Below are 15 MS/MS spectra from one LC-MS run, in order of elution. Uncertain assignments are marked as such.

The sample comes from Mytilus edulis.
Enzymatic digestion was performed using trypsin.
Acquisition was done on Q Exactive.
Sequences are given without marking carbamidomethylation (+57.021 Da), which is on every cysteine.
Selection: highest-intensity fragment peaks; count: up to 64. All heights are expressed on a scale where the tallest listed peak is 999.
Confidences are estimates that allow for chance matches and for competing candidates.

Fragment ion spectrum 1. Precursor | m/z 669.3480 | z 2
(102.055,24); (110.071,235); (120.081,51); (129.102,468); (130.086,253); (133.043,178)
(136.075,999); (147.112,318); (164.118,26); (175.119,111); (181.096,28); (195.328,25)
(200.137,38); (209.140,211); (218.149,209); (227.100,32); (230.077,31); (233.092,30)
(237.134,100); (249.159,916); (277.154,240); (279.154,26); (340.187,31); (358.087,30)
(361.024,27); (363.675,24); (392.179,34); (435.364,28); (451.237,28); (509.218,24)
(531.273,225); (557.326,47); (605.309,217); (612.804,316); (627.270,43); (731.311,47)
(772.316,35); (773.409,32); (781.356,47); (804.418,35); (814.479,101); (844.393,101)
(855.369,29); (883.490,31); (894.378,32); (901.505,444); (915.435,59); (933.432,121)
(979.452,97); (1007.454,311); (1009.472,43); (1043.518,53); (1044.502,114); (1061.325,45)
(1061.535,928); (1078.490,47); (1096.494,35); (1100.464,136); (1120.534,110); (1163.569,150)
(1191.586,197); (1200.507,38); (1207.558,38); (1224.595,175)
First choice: LYCSTRPELAK
Confidence in the match: 99%
Competing matches: none
Fragment matches: 147.112 [y1] | 218.149 [y2] | 557.326 [y5] | 814.479 [y7] | 901.505 [y8] | 1061.535 [y9] | 531.273 [y9 2+] | 1224.595 [y10] | 612.804 [y10 2+] | 277.154 [b2] | 781.356 [b6] | 1007.454 [b8] | 1120.534 [b9] | 1191.586 [b10] | 129.102 [y1-H2O] | 130.086 [y1-NH3] | 200.137 [y2-H2O] | 883.490 [y8-H2O] | 1043.518 [y9-H2O] | 1044.502 [y9-NH3] | 1207.558 [y10-NH3] | 249.159 [a2] | 227.100 [internal-PE] | 340.187 [internal-PEL] | 102.055 [E immonium] | 133.043 [C(cam) immonium] | 136.075 [Y immonium]

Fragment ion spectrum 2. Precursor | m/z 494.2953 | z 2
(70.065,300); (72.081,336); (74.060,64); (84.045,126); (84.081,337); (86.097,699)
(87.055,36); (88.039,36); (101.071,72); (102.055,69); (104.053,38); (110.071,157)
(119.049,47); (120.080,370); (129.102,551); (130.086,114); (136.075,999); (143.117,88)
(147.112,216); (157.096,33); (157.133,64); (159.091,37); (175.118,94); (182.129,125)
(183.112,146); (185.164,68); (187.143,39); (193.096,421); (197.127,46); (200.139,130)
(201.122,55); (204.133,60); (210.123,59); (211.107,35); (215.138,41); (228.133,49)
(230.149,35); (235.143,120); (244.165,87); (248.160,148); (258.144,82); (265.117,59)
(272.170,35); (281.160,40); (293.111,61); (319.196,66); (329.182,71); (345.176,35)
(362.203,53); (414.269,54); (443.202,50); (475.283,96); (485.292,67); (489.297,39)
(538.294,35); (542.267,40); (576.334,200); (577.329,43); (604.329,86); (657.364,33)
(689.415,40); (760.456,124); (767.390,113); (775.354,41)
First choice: QVAISGLATK
Confidence in the match: 99%
Competing matches: none
Fragment matches: 147.112 [y1] | 248.160 [y2] | 319.196 [y3] | 489.297 [y5] | 576.334 [y6] | 689.415 [y7] | 760.456 [y8] | 228.133 [b2] | 129.102 [y1-H2O] | 130.086 [y1-NH3] | 230.149 [y2-H2O] | 414.269 [y4-H2O] | 210.123 [b2-H2O] | 211.107 [b2-NH3] | 281.160 [b3-H2O] | 538.294 [b6-H2O] | 101.071 [a1] | 200.139 [a2] | 485.292 [precursor-H2O 2+] | 258.144 [internal-ISG] | 329.182 [internal-AISG] | 72.081 [V immonium] | 74.060 [T immonium] | 84.045 [Q-NH3 immonium] | 84.081 [K-NH3 immonium] | 86.097 [L/I immonium]
Further peaks fit a co-eluting peptide: GYYELNTK (2+, m/z 494.24): 362.203 [y3] | 475.283 [y4] | 604.329 [y5] | 767.390 [y6]

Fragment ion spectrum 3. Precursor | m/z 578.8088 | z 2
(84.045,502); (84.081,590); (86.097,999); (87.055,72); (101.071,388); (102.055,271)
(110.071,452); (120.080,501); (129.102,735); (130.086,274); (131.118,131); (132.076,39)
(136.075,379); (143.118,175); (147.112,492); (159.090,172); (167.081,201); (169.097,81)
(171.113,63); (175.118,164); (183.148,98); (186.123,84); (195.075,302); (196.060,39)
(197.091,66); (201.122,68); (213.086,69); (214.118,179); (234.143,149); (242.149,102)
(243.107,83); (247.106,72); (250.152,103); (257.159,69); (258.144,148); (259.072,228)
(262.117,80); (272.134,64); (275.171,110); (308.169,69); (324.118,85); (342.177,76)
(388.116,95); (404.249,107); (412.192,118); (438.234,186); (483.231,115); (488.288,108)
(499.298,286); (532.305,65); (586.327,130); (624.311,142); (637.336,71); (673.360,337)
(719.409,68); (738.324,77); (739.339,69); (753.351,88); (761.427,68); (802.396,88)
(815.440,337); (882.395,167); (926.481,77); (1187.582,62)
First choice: VNQPWQAVSK
Confidence in the match: 99%
Competing matches: none
Fragment matches: 147.112 [y1] | 234.143 [y2] | 404.249 [y4] | 532.305 [y5] | 815.440 [y7] | 214.118 [b2] | 342.177 [b3] | 129.102 [y1-H2O] | 130.086 [y1-NH3] | 258.144 [y5-NH3 2+] | 926.481 [y8-NH3] | 197.091 [b2-NH3] | 186.123 [a2] | 84.045 [Q-NH3 immonium] | 84.081 [K-NH3 immonium] | 87.055 [N immonium] | 101.071 [Q immonium] | 159.090 [W immonium]
Further peaks fit a co-eluting peptide: EM[Oxidation]EEWYQK (2+, m/z 579.74): 275.171 [y2] | 438.234 [y3] | 624.311 [y4] | 753.351 [y5] | 882.395 [y6]

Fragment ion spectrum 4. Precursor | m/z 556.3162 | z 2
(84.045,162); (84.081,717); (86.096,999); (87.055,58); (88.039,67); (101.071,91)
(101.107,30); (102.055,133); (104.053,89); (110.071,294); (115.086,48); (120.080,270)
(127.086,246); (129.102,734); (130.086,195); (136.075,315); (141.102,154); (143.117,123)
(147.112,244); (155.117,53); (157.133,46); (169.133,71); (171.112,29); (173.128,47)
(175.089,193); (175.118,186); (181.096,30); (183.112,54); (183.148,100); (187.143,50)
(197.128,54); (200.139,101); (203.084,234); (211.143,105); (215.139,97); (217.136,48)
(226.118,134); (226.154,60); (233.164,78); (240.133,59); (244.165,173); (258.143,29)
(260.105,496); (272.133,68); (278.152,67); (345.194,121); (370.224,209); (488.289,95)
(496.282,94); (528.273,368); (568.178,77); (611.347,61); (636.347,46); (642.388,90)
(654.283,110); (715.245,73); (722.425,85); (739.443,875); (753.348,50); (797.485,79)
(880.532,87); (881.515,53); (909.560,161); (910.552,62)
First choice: AMGLPLERPK
Confidence in the match: 99%
Competing matches: none
Fragment matches: 147.112 [y1] | 244.165 [y2] | 642.388 [y5] | 739.443 [y6] | 370.224 [y6 2+] | 203.084 [b2] | 260.105 [b3] | 129.102 [y1-H2O] | 130.086 [y1-NH3] | 226.154 [y2-H2O] | 175.089 [a2] | 496.282 [internal-PLER] | 84.045 [E-H2O immonium] | 84.081 [K-NH3 immonium] | 86.096 [L/I immonium] | 101.107 [K immonium] | 102.055 [E immonium] | 104.053 [M immonium]

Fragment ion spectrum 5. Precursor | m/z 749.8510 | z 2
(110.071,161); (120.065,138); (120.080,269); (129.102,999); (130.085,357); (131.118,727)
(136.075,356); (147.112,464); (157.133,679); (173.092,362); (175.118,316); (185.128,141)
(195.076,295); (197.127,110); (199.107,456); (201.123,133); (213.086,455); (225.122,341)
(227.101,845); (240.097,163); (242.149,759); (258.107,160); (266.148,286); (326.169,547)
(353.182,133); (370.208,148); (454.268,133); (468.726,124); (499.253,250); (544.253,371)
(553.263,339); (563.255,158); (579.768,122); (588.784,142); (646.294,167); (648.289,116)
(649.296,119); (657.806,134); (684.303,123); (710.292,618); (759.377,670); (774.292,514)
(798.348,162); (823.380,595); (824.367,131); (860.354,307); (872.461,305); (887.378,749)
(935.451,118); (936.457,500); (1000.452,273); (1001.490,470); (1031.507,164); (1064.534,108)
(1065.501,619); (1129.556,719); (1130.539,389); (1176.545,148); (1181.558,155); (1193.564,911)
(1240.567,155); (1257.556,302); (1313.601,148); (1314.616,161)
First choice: LQQEIIM[Oxidation]SM[Oxidation]SMR
Confidence in the match: 35%
Competing matches: LQQEIIMSM[Oxidation]SM[Oxidation]R [30%]; LQQEIIM[Oxidation]SMSM[Oxidation]R [25%]
Localization is not certain.
Fragment matches (best match): 175.118 [y1] | 774.292 [y6] | 887.378 [y7] | 1000.452 [y8] | 1257.556 [y10] | 242.149 [b2] | 370.208 [b3] | 499.253 [b4] | 872.461 [b7] | 1193.564 [b10] | 563.255 [y5-CH4SO] | 710.292 [y6-CH4SO] | 823.380 [y7-CH4SO] | 936.457 [y8-CH4SO] | 1065.501 [y9-CH4SO] | 684.303 [y11-H2O 2+] | 225.122 [b2-NH3] | 353.182 [b3-NH3] | 1129.556 [b10-CH4SO] | 1176.545 [b10-NH3]

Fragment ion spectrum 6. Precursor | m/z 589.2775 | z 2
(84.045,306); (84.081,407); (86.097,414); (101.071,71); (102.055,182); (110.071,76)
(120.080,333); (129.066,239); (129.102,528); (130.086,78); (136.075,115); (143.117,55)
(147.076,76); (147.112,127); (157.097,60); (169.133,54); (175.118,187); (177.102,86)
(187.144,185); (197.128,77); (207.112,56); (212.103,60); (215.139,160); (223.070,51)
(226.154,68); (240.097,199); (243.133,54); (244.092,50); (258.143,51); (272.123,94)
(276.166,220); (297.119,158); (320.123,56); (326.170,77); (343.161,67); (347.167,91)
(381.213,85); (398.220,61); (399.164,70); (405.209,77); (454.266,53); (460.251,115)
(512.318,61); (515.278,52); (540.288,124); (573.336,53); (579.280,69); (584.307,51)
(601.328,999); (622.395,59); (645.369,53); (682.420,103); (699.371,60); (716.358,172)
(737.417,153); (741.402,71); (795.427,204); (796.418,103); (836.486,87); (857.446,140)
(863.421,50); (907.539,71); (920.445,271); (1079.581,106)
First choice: EQGFDPVETR
Confidence in the match: 99%
Competing matches: none
Fragment matches: 175.118 [y1] | 276.166 [y2] | 405.209 [y3] | 601.328 [y5] | 716.358 [y6] | 863.421 [y7] | 920.445 [y8] | 584.307 [y5-NH3] | 240.097 [b2-H2O] | 297.119 [b3-H2O] | 102.055 [a1] | 320.123 [internal-GFD] | 326.170 [internal-PVE] | 84.045 [E-H2O immonium] | 101.071 [Q immonium] | 120.080 [F immonium]

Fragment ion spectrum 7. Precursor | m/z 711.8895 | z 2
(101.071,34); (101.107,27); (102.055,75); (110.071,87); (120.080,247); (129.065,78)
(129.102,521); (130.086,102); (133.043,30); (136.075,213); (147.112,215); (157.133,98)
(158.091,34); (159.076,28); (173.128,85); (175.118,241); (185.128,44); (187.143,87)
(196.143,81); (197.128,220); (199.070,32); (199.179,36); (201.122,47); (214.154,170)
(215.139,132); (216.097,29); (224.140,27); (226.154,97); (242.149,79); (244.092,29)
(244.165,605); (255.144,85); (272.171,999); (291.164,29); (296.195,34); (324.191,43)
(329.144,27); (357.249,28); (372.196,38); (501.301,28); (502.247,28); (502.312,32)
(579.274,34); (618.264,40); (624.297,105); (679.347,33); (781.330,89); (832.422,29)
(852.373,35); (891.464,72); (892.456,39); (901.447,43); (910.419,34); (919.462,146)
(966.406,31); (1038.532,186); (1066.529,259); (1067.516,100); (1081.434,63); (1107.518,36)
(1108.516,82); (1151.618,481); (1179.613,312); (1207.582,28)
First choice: SQRPVTYSFLPK
Confidence in the match: 99%
Competing matches: none
Fragment matches: 147.112 [y1] | 244.165 [y2] | 357.249 [y3] | 216.097 [b2] | 372.196 [b3] | 832.422 [b7] | 919.462 [b8] | 1066.529 [b9] | 1179.613 [b10] | 129.102 [y1-H2O] | 130.086 [y1-NH3] | 226.154 [y2-H2O] | 199.070 [b2-NH3] | 901.447 [b8-H2O] | 891.464 [a8] | 1038.532 [a9] | 1151.618 [a10] | 101.071 [Q immonium] | 101.107 [K immonium] | 120.080 [F immonium] | 136.075 [Y immonium]

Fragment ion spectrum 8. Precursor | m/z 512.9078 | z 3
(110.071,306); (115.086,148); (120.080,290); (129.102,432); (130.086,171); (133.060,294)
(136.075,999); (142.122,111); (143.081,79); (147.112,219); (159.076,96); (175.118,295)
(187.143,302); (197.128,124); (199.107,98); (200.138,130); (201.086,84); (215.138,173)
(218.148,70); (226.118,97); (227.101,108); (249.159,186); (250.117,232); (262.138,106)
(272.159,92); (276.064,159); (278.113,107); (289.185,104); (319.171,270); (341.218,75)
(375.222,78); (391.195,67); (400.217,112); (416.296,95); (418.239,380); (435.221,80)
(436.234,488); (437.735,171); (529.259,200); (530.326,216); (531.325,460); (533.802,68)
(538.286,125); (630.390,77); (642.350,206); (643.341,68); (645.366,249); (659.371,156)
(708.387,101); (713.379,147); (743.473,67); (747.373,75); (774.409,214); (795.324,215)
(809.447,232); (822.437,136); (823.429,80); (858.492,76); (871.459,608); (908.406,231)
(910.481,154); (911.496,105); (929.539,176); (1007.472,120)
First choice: DCNYLPENDLKR
Confidence in the match: 99%
Competing matches: none
Fragment matches: 175.118 [y1] | 416.296 [y3] | 531.325 [y4] | 645.366 [y5] | 774.409 [y6] | 871.459 [y7] | 436.234 [y7 2+] | 276.064 [b2] | 200.138 [y3-NH3 2+] | 391.195 [internal-NYL] | 136.075 [Y immonium]
Further peaks fit a co-eluting peptide: AAEEAHADLVIVGSR (3+, m/z 513.27): 143.081 [b2] | 319.171 [y3] | 418.239 [y4] | 630.390 [y6] | 743.473 [y7] | 795.324 [b8] | 908.406 [b9] | 929.539 [y9] | 1007.472 [b10]

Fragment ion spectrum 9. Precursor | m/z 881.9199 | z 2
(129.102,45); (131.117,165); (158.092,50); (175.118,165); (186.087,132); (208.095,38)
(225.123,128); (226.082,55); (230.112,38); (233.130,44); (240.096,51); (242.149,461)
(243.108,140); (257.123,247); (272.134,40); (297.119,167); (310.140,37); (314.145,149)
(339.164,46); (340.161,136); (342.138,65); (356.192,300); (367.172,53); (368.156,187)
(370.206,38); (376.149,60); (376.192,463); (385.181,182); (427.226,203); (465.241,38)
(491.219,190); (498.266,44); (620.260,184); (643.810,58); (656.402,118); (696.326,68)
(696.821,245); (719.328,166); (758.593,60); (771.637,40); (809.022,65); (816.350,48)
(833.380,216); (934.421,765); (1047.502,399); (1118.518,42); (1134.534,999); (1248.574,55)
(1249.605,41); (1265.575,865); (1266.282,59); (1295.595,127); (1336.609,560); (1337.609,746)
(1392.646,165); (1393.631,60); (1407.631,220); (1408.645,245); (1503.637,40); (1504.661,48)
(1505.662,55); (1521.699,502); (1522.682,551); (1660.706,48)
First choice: IQNAAMSITNVEDSNR
Confidence in the match: 99%
Competing matches: none
Fragment matches: 175.118 [y1] | 376.192 [y3] | 491.219 [y4] | 620.260 [y5] | 719.328 [y6] | 934.421 [y8] | 1047.502 [y9] | 1134.534 [y10] | 1265.575 [y11] | 1336.609 [y12] | 1521.699 [y14] | 242.149 [b2] | 356.192 [b3] | 427.226 [b4] | 498.266 [b5] | 158.092 [y1-NH3] | 272.134 [y2-NH3] | 816.350 [y7-NH3] | 1504.661 [y14-NH3] | 225.123 [b2-NH3] | 339.164 [b3-NH3] | 186.087 [internal-NA] | 243.108 [internal-QN] | 257.123 [internal-NAA] | 314.145 [internal-QNA] | 385.181 [internal-QNAA] | 1337.609 [y12 13C] | 1505.662 [y14-NH3 13C]

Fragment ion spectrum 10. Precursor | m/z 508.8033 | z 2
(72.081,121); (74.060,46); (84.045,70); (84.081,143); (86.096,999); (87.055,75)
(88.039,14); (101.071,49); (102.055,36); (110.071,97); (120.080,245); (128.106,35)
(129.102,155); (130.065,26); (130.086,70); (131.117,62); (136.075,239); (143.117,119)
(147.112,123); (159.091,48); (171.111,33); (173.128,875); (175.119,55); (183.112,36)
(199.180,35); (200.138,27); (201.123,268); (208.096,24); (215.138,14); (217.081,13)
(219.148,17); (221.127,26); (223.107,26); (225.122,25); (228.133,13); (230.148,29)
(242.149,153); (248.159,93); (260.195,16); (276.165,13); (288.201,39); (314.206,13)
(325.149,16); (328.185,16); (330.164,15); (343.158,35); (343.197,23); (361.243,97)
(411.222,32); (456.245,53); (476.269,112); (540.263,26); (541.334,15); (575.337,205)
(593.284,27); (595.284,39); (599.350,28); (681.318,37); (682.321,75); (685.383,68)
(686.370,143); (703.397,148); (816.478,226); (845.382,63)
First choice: SLLQVDLTK
Confidence in the match: 99%
Competing matches: none
Fragment matches: 147.112 [y1] | 248.159 [y2] | 361.243 [y3] | 476.269 [y4] | 575.337 [y5] | 703.397 [y6] | 816.478 [y7] | 201.123 [b2] | 314.206 [b3] | 541.334 [b5] | 129.102 [y1-H2O] | 130.086 [y1-NH3] | 230.148 [y2-H2O] | 685.383 [y6-H2O] | 686.370 [y6-NH3] | 343.197 [y6-H2O 2+] | 183.112 [b2-H2O] | 173.128 [a2] | 200.138 [internal-QV-CO] | 215.138 [internal-LT] | 228.133 [internal-QV] | 242.149 [internal-LQ] | 328.185 [internal-VDL] | 330.164 [internal-DLT] | 343.158 [internal-QVD] | 456.245 [internal-LQVD] | 72.081 [V immonium] | 74.060 [T immonium] | 84.045 [Q-NH3 immonium] | 84.081 [K-NH3 immonium] | 86.096 [L/I immonium] | 88.039 [D immonium] | 101.071 [Q immonium]

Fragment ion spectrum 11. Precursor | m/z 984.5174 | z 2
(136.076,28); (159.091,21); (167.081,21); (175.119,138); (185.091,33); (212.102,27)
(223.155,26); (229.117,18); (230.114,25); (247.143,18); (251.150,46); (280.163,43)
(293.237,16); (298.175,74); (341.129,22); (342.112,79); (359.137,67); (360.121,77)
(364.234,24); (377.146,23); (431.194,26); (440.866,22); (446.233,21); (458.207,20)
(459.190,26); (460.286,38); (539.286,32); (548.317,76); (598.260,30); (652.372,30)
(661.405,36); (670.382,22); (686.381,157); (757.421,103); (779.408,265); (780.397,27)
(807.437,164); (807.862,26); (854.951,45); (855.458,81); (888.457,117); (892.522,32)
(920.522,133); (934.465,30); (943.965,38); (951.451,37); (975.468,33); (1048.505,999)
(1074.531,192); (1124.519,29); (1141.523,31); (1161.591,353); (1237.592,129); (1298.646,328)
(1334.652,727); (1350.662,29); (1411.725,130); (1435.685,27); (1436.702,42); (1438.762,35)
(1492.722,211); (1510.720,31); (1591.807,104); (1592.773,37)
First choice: TSAPSLLHLPGDVAYGVDR
Confidence in the match: 99%
Competing matches: none
Fragment matches: 175.119 [y1] | 446.233 [y4] | 779.408 [y7] | 951.451 [y9] | 1048.505 [y10] | 1161.591 [y11] | 1298.646 [y12] | 1411.725 [y13] | 854.951 [y16 2+] | 670.382 [b7] | 807.437 [b8] | 920.522 [b9] | 539.286 [b6-H2O] | 652.372 [b7-H2O] | 888.457 [b18-H2O 2+] | 892.522 [a9] | 167.081 [internal-PS-H2O] | 185.091 [internal-PS] | 223.155 [internal-LH-CO] | 251.150 [internal-LH] | 280.163 [internal-PSL-H2O] | 298.175 [internal-PSL] | 364.234 [internal-LLH] | 548.317 [internal-PSLLH] | 661.405 [internal-PSLLHL] | 136.076 [Y immonium] | 855.458 [y16 2+ 13C]
Further peaks fit a co-eluting peptide: QTM[Oxidation]VGTPYWMAPEVVSR (2+, m/z 984.47): 230.114 [b2] | 377.146 [b3] | 460.286 [y4] | 686.381 [y6] | 757.421 [y7] | 1334.652 [y11] | 1492.722 [y13]

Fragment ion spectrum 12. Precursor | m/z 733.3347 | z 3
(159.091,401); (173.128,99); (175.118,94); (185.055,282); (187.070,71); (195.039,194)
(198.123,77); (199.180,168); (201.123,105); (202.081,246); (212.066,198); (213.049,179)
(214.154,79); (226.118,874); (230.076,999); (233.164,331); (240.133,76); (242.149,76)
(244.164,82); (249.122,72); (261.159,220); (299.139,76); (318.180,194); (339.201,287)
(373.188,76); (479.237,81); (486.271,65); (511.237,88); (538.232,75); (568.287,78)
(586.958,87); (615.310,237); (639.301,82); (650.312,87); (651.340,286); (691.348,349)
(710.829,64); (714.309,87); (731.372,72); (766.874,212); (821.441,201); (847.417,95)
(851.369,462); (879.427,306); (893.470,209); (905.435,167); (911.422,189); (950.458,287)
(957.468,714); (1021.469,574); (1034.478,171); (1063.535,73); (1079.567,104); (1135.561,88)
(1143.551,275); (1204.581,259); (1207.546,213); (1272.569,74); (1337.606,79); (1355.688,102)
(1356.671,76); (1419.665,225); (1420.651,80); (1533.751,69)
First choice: DNFPQIFEWPEKEM[Oxidation]M[Oxidation]PK
Confidence in the match: 90%
Competing matches: none
Fragment matches: 244.164 [y2] | 538.232 [y4] | 1021.469 [y8] | 511.237 [y8 2+] | 1207.546 [y9] | 911.422 [y14 2+] | 230.076 [b2] | 373.188 [y3-H2O] | 731.372 [y6-CH4SO] | 957.468 [y8-CH4SO] | 479.237 [y8-CH4SO 2+] | 1143.551 [y9-CH4SO] | 1419.665 [y11-CH4SO] | 879.427 [y14-CH4SO 2+] | 212.066 [b2-H2O] | 213.049 [b2-NH3] | 202.081 [a2] | 339.201 [internal-PQI] | 486.271 [internal-FPQI] | 615.310 [internal-PQIFE] | 159.091 [W immonium]

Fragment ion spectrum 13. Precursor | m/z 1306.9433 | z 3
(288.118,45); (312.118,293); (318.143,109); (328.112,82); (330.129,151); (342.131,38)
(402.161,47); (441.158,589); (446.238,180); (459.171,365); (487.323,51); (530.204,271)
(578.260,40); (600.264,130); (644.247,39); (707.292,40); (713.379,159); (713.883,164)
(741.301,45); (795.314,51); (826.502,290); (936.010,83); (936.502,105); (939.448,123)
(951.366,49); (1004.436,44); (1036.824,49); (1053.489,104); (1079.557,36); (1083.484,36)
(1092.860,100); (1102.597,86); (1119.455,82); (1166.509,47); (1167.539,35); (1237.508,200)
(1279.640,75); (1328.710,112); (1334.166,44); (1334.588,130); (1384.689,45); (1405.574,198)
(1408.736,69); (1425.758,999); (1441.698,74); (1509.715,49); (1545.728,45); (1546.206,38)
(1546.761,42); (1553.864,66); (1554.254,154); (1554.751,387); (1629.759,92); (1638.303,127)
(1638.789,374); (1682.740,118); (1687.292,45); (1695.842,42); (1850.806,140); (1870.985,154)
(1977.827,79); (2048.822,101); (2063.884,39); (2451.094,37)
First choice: [Acetyl]-AESEANPAPEDVHEEDTNAPGYKPPEFEPLENILK
Confidence in the match: 90%
Competing matches: none
Fragment matches: 487.323 [y4] | 826.502 [y7] | 1102.597 [y9] | 1328.710 [y11] | 1425.758 [y12] | 713.379 [y12 2+] | 1553.864 [y13] | 1870.985 [y16] | 936.010 [y16 2+] | 1334.166 [y23 2+] | 1554.254 [y27 2+] | 1638.303 [y29 2+] | 330.129 [b3] | 459.171 [b4] | 530.204 [b5] | 644.247 [b6] | 741.301 [b7] | 1977.827 [b18] | 2048.822 [b19] | 1408.736 [y12-NH3] | 1545.728 [y27-NH3 2+] | 1629.759 [y29-NH3 2+] | 312.118 [b3-H2O] | 441.158 [b4-H2O] | 795.314 [b8-NH3] | 288.118 [internal-SEA] | 318.143 [internal-PGY] | 342.131 [internal-PED] | 402.161 [internal-SEAN] | 446.238 [internal-PGYK] | 578.260 [internal-PEDVH] | 600.264 [internal-PPEFE] | 713.883 [y12 2+ 13C] | 1554.751 [y27 2+ 13C]

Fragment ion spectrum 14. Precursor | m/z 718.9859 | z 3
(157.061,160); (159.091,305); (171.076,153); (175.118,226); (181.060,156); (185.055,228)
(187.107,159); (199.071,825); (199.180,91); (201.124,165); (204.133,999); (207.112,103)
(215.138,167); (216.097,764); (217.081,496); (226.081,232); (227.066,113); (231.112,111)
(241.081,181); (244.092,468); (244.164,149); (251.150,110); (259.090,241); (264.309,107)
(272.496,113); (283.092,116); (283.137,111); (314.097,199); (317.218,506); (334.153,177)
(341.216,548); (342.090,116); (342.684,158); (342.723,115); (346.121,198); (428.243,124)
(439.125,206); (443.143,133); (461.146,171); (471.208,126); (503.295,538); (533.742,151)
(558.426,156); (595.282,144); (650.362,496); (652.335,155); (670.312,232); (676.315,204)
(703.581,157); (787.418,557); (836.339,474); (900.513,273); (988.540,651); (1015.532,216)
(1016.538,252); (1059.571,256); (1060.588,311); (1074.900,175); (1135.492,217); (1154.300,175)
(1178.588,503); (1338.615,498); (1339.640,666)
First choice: NEDSEELCYDLHFWIGK
Confidence in the match: 99%
Competing matches: none
Fragment matches: 204.133 [y2] | 317.218 [y3] | 503.295 [y4] | 650.362 [y5] | 787.418 [y6] | 900.513 [y7] | 1015.532 [y8] | 1178.588 [y9] | 1338.615 [y10] | 244.092 [b2] | 187.107 [y2-NH3] | 226.081 [b2-H2O] | 227.066 [b2-NH3] | 342.090 [b3-NH3] | 216.097 [a2] | 346.121 [internal-SEE] | 439.125 [internal-CYD] | 461.146 [internal-EDSE] | 471.208 [internal-HFW] | 159.091 [W immonium] | 1016.538 [y8 13C]

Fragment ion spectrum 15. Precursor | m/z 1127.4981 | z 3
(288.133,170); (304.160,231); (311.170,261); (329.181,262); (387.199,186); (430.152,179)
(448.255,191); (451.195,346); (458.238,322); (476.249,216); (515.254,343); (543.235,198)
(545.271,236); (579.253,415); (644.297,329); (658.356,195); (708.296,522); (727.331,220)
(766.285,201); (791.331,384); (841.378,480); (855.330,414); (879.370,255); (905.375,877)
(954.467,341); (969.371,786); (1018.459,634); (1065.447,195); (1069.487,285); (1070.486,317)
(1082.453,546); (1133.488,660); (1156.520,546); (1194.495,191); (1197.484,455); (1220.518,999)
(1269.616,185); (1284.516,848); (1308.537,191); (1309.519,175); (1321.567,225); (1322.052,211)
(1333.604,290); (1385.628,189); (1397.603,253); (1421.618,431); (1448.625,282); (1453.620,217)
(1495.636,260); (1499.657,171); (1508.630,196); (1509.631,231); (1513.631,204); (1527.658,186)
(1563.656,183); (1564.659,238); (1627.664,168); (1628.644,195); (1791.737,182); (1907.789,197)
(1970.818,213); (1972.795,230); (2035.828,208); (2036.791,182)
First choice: GLGTFSLNEDALKDEYDDLSDLNM[Oxidation]EQM[Oxidation]ER
Confidence in the match: 90%
Competing matches: none
Fragment matches: 304.160 [y2] | 451.195 [y3] | 579.253 [y4] | 708.296 [y5] | 855.330 [y6] | 969.371 [y7] | 1082.453 [y8] | 1197.484 [y9] | 1284.516 [y10] | 1397.603 [y11] | 1627.664 [y13] | 329.181 [b4] | 476.249 [b5] | 387.199 [y3-CH4SO] | 515.254 [y4-CH4SO] | 644.297 [y5-CH4SO] | 791.331 [y6-CH4SO] | 905.375 [y7-CH4SO] | 1018.459 [y8-CH4SO] | 1133.488 [y9-CH4SO] | 1220.518 [y10-CH4SO] | 1333.604 [y11-CH4SO] | 1448.625 [y12-CH4SO] | 1563.656 [y13-CH4SO] | 311.170 [b4-H2O] | 458.238 [b5-H2O] | 545.271 [b6-H2O] | 658.356 [b7-H2O] | 448.255 [a5] | 430.152 [internal-NEDA] | 1564.659 [y13-CH4SO 13C]